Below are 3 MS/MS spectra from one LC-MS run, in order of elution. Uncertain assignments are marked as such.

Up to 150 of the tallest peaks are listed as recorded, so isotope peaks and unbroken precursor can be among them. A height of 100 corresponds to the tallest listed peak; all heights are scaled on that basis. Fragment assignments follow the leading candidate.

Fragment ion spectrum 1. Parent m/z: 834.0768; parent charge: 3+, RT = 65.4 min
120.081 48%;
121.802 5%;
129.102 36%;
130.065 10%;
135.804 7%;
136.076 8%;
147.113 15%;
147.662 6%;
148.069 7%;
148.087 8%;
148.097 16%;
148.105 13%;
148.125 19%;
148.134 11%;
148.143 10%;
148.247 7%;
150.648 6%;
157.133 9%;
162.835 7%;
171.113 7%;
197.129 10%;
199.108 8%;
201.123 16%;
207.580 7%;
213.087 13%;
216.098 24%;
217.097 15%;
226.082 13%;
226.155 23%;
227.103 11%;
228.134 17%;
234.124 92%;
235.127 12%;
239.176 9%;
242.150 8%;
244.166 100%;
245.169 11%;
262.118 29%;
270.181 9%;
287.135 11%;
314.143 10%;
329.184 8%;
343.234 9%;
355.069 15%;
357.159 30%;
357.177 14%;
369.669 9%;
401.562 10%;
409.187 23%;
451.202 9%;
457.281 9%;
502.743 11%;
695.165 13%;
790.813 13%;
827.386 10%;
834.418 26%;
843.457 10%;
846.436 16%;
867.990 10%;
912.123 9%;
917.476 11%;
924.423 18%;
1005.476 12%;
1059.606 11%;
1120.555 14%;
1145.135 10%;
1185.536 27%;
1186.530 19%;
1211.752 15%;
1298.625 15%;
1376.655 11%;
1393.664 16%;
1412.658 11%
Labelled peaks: imm(F) = 120.081 | y1-H2O = 129.102 | imm(Y) = 136.076 | y1 = 147.113 | y2-H2O = 226.155 | a2 = 234.124 | a2 13C = 235.127 | y2 = 244.166 | y2 13C = 245.169 | b2 = 262.118 | y5-H2O²⁺ = 270.181 | y3 = 343.234 | internal NLE = 357.177 | b3 = 409.187 | y7 = 846.436 | b9 = 1185.536 | b9 13C = 1186.530 | b10 = 1298.625 | b11 = 1412.658
Putative IDs:
1) NFFNYIRDDINLEEC[+57.0215]ITVPK: 90%
Chemical formula: C112H170N28O35S; Theoretical neutral mass: 2499.2104 Da; Precursor error: -0.7 ppm; Share of listed intensity explained: 45%; Backbone bonds with an ion: 9 of 19; Residues whose order the peaks leave open: N1-F2, N4-D9, L12-E13, E14-T17

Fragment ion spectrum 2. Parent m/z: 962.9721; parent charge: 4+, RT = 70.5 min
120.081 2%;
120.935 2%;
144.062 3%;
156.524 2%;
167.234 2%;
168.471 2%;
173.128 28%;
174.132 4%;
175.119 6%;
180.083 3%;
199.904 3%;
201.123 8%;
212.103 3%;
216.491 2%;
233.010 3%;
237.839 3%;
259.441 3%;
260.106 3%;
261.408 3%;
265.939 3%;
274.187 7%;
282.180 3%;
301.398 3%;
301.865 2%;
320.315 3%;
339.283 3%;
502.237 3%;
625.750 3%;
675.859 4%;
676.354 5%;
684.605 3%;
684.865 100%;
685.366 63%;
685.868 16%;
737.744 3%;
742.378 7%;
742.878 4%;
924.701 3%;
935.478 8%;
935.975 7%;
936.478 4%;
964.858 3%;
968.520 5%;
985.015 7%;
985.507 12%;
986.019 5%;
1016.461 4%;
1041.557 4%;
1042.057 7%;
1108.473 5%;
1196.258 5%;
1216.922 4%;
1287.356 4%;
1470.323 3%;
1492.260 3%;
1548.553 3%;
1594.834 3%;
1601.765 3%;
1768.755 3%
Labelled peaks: imm(F) = 120.081 | a2 = 173.128 | a2 13C = 174.132 | y1 = 175.119 | b2 = 201.123 | internal PN = 212.103 | internal VC[+57.0215] = 260.106 | y2 = 274.187 | internal APL = 282.180 | y12-H2O²⁺ = 675.859 | y12-NH3²⁺ = 676.354 | y12²⁺ = 684.865 | y12²⁺ 13C = 685.366 | y12²⁺ 13C2 = 685.868 | y13²⁺ = 742.378 | y13²⁺ 13C = 742.878 | y16²⁺ = 935.478 | y16²⁺ 13C = 935.975 | y16²⁺ 13C2 = 936.478 | y8-NH3 = 968.520 | y17²⁺ = 985.015 | y18²⁺ = 1041.557 | y18²⁺ 13C = 1042.057 | y31³⁺ = 1216.922
Putative IDs:
1) TVEDNGM[+15.9949]LRFEVDNMIVC[+57.0215]LIDPNTAPLSEREVR: 45%
2) TVEDNGMLRFEVDNM[+15.9949]IVC[+57.0215]LIDPNTAPLSEREVR: 40%
The doubt is over which residue is modified.

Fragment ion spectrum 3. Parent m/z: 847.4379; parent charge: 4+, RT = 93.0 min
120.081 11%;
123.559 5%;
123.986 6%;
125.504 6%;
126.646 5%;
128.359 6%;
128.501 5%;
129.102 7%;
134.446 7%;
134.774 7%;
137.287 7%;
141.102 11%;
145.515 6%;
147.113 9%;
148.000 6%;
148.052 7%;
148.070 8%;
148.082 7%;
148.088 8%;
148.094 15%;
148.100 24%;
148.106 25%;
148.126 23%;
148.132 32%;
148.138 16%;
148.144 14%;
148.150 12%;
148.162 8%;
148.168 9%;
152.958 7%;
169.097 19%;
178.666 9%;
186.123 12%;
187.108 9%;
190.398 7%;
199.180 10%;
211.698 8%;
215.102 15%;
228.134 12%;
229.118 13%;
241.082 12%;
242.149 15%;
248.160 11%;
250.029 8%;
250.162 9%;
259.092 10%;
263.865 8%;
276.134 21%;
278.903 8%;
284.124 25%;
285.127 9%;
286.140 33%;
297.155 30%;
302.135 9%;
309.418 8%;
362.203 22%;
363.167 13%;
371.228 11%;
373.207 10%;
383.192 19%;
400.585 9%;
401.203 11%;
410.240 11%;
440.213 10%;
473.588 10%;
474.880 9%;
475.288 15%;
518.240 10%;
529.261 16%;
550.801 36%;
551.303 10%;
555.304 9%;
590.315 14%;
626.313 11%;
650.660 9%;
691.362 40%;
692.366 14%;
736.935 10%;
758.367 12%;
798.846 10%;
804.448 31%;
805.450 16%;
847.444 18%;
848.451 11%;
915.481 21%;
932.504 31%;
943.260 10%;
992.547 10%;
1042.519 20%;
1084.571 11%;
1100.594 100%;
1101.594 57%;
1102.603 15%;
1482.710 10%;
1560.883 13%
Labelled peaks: imm(F) = 120.081 | y1-H2O = 129.102 | y1 = 147.113 | a2 = 187.108 | b2 = 215.102 | y2 = 248.160 | b3-H2O = 284.124 | b3-H2O 13C = 285.127 | internal LDG = 286.140 | internal PAQ = 297.155 | b3 = 302.135 | y3 = 362.203 | internal SFQ = 363.167 | a4 = 373.207 | b4-H2O = 383.192 | b4 = 401.203 | internal LPAQ = 410.240 | y4 = 475.288 | b5 = 529.261 | y10²⁺ = 550.801 | y10²⁺ 13C = 551.303 | y5 = 590.315 | internal PAQLTD = 626.313 | y6 = 691.362 | y6 13C = 692.366 | b7 = 758.367 | y7 = 804.448 | y7 13C = 805.450 | precursor⁴⁺ = 847.444 | y8-NH3 = 915.481 | y8 = 932.504 | b10 = 1042.519 | y10 = 1100.594 | y10 13C = 1101.594 | y10 13C2 = 1102.603 | b14-H2O = 1482.710
Putative IDs:
1) VDSVQTQLNGLEESFQLLDGLPAQLTDLNTK: 99%
Chemical formula: C147H240N38O53; Theoretical neutral mass: 3385.7253 Da; Precursor error: -0.8 ppm; Share of listed intensity explained: 54%; Backbone bonds with an ion: 15 of 30; Residues whose order the peaks leave open: V1-D2, T6-Q7, L8-G10, L11-L21, P22-A23

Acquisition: For digestion, trypsin was used. Data acquired on Q Exactive.